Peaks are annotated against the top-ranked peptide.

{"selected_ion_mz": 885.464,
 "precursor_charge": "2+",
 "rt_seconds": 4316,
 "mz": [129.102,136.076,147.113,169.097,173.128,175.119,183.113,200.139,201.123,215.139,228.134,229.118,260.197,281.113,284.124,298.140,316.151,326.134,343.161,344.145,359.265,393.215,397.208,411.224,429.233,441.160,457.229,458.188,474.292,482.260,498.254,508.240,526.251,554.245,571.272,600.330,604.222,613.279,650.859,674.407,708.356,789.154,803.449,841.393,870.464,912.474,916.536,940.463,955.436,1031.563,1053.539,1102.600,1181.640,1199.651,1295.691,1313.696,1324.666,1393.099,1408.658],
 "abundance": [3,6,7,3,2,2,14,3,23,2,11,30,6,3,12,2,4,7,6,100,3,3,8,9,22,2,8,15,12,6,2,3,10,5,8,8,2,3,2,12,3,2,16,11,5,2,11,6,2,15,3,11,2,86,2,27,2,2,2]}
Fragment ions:
344.145: b3
1199.651: y11
229.118: b2
1313.696: y12
201.123: a2
429.233: a4
803.449: y7
458.188: internal DDIN
1031.563: y9
674.407: y6
474.292: y4
284.124: internal PAD
916.536: y8
228.134: internal IN
1102.600: y10
526.251: internal PADIE
397.208: internal PADI
600.330: y11²⁺
457.229: b4
571.272: b5
147.113: y1
326.134: b3-H2O
343.161: internal DIN
260.197: y2
554.245: b5-NH3
316.151: a3
200.139: internal IN-CO
169.097: internal PA
129.102: y1-H2O
359.265: y3
613.279: internal PADIES
1181.640: y11-H2O
1295.691: y12-H2O
Possible identities:
#1 LDDINPADIESIDVLK: 0.99
Mods: none; Intensity explained: 83%; Backbone bonds with an ion: 13 of 15; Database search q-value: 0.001; Cleavage: one end was not made by the enzyme; Order not fixed by the main ion series: L1-D2, S11-I12

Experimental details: Digestion enzyme: trypsin. The data come from Q Exactive HF.